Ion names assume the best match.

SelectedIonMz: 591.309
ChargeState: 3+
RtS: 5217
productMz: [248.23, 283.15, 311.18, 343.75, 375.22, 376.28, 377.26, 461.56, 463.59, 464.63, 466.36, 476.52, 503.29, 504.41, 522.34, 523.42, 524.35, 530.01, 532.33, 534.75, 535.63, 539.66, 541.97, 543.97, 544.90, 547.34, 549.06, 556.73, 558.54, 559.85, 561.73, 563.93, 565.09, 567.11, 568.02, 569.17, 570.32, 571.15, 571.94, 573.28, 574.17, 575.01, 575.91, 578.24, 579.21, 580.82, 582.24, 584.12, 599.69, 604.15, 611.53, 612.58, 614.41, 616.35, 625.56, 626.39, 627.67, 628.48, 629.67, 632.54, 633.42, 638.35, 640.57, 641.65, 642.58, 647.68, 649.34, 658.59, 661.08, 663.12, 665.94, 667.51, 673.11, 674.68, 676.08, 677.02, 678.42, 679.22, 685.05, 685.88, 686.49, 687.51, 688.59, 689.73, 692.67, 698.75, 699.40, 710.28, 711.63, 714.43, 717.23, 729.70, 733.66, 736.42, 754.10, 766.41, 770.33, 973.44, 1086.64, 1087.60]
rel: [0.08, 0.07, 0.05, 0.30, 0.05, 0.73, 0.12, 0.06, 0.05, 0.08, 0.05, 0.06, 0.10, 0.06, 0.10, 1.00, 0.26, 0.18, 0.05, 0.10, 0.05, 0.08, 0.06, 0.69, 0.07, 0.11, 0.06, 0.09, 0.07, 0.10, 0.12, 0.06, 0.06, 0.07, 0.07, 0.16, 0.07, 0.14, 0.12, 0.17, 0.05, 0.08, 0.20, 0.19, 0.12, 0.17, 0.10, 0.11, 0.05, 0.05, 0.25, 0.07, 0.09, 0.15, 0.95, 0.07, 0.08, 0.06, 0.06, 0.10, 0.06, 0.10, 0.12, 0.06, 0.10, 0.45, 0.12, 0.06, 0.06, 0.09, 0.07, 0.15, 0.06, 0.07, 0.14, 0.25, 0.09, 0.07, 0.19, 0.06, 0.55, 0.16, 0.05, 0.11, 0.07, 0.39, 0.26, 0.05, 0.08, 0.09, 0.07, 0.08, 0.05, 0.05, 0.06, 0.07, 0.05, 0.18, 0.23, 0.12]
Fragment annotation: 376.28 [y_1 +K[+229.1629]], 523.42 [y_2 +F], 686.49 [y_3 +Y], 343.75 [y_3++], 522.34 [y_6++ +DEI], 973.44 [b_8], 1086.64 [b_9 +I], 543.97 [b_9++], 625.56 [b_10++ +Y], 698.75 [b_11++ +F], 616.35 [b_10-H2O++], 503.29 [a_4 or y_10+++], 377.26 [y_1 isotope], 524.35 [y_2 isotope], 687.51 [y_3 isotope], 1087.60 [b_9 isotope]
Hits:
  TYHEVVDEIYFK[+229.1629] [99%]
Mods: a TMT 6/10/11-plex tag on K12; Chemical formula: C81[13C]4H123N16[15N]O24; Bond coverage: 5 of 11; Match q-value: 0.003

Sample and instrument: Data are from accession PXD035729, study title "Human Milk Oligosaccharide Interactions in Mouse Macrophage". The sample originates from Mus musculus. Conditions of this sample: strain: RAW 264.7; material: macrophage cells; extract: streptavidin enrichment of probe-crosslinked proteins. For digestion, trypsin was used. Fragmentation was done with CID. Fragment masses are of low resolution, good to about 0.5 m/z.